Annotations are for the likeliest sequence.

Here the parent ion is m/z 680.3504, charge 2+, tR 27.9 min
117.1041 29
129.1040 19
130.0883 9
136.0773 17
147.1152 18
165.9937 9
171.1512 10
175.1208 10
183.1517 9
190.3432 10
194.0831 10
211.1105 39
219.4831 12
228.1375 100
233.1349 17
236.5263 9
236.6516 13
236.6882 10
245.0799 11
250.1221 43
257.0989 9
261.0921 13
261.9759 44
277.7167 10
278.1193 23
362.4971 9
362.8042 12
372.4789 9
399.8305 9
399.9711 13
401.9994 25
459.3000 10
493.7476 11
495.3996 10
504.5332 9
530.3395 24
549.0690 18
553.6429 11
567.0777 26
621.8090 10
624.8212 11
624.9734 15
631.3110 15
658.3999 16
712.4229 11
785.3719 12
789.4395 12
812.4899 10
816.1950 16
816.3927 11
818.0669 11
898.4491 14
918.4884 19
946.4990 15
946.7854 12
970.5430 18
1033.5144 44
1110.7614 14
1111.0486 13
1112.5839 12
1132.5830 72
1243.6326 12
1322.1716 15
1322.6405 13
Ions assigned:
m/z 129.1040: y1-H2O
m/z 130.0883: y1-NH3
m/z 147.1152: y1
m/z 211.1105: b2-NH3
m/z 228.1375: b2
m/z 459.3000: y4
m/z 530.3395: y5
m/z 658.3999: y6
m/z 789.4395: y7
m/z 918.4884: y8
m/z 1033.5144: y9
m/z 1132.5830: y10
m/z 1243.6326: y11-NH3
Candidate: VQVDEMQAQLAK (confident, 99%)
Chemical formula: C57H98N16O20S
Theoretical neutral mass: 1358.6864 Da
Precursor error: -0.1 ppm
Explained intensity: 35%
Bonds covered: 8 of 11
Measured neutral mass: 1358.686 Da
Order taken from the database: V1-Q2, Q9-A11

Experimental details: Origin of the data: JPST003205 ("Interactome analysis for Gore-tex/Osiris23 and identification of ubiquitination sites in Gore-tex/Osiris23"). The sample derives from Drosophila melanogaster. The sample: strain: Schneider 2 (S2) cells; material: cultured cells; medium: Sf-900II serum-free medium. Protein digestion was performed with trypsin.